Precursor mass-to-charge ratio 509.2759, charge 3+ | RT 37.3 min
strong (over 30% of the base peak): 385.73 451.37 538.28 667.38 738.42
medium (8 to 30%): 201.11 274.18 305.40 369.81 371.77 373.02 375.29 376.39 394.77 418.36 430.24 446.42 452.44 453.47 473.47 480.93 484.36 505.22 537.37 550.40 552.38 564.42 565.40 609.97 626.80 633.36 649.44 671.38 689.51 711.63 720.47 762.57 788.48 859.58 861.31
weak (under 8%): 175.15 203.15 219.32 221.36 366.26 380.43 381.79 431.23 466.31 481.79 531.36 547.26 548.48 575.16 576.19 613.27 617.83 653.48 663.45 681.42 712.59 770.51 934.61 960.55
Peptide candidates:
1. [iTRAQ8plex]-AEPSVAEYTVR	99%
Mods: an iTRAQ 8-plex tag on the N-terminus | Precursor mass error: -2.1 ppm | Intensity explained: 49% | Backbone bonds with an ion: 8 of 10 | Protein: DnaJ homolog subfamily C member 3 (Dnajc3, Q9R0T3) | Residues: 297-307
Explained peaks: y6 (738.42), y4 (538.28), y5 (667.38), b5-H2O++ (385.73), y3 (375.29), b6++ (430.24), b5 (788.48), b9++ (626.80), b4-H2O (671.38), b2 (505.22), b4 (689.51), b6 (859.58), b5++ (394.77), y6++ (369.81), y2 (274.18), b9-H2O++ (617.83), b5-H2O (770.51), y1 (175.15)

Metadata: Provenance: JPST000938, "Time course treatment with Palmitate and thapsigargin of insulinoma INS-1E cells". Sample organism: Rattus rattus. Conditions of this sample: material: INS-1E insulinoma cells; strain: INS-1E. Digestion of the proteins employed trypsin. Spectra from LTQ Orbitrap Velos, fragmentation method CID. Expect fragment mass errors of up to 0.5 m/z.